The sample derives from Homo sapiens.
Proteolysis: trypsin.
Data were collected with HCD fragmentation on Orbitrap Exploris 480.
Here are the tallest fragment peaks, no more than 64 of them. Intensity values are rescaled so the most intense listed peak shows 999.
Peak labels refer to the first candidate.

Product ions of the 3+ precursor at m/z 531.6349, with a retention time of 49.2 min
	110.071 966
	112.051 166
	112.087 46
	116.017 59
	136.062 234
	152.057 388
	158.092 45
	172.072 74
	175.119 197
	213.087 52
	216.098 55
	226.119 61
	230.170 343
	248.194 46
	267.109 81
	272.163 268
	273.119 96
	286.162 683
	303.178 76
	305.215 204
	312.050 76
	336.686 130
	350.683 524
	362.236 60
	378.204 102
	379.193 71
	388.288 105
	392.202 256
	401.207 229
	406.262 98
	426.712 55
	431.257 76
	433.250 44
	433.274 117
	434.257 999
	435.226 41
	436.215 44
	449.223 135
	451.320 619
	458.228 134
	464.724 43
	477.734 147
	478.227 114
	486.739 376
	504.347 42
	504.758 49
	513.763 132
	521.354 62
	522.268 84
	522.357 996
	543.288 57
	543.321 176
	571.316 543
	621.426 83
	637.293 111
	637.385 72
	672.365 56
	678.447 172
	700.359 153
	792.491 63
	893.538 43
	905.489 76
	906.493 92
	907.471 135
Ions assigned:
y1 451.320
y2 522.357
y3 621.426
y4 678.447
y5 792.491
y6 893.538
b1 434.257
b2 571.316
b2(2+) 286.162
b3 700.359
b3(2+) 350.683
b4(2+) 401.207
b5(2+) 458.228
b6(2+) 486.739
y2-18 504.347
b4-18(2+) 392.202
b5-18(2+) 449.223
b6-18(2+) 477.734
b6-17(2+) 478.227
a1 406.262
a2 543.321
a3 672.365
int(NG) 172.072
int(TN) 216.098
int(HE) 267.109
int(TNG) 273.119
immonium H 110.071
tag ion 305.215
Putative peptide: [TMTpro]-EHETNGVAK[TMTpro] - 99%
PTMs: a TMTpro tag on the N-terminus and a TMTpro tag on K9
Calculated monoisotopic mass: 1591.8815 Da
Explained intensity: 68%
Bond coverage: 8 of 8
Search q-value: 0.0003
Protein match: Signal transducer and activator of transcription 1-alpha/beta (STAT1, P42224)
Protein positions: 181-189
Taxon: Homo sapiens
Observed mass: 1591.883 Da
Stretches of unproven order: none